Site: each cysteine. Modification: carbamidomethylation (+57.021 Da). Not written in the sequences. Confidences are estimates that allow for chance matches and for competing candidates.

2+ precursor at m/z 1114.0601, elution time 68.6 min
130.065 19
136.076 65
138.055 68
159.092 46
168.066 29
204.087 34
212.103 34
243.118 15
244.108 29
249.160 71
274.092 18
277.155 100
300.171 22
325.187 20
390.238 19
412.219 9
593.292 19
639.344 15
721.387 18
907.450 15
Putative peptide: YLIWGVSSDLWGEKPNISY, probable
Precursor error: +2.7 ppm | Intensity explained: 70% | Backbone bonds with an ion: 5 of 18 | Organism: Equus caballus | Neutral mass: 2226.106 Da | Peptide ends: one end was not made by the enzyme | Residues whose order the peaks leave open: Y1-L2, W4-W11, G12-E13, P15-Y19
Annotated peaks:
277.155: b(2)
249.160: a(2)
136.076: imm(Y)
159.092: imm(W)
212.103: int(PN)
244.108: int(WG)
300.171: int(IW)
325.187: int(PNI)
390.238: b(3)
593.292: y(5)
721.387: y(6)
907.450: y(8)
412.219: int(GEKP)

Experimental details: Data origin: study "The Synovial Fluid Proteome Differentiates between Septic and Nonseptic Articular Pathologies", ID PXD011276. Organism(s): Equus caballus. Proteins were subjected to digestion with trypsin. Source instrument: Q Exactive.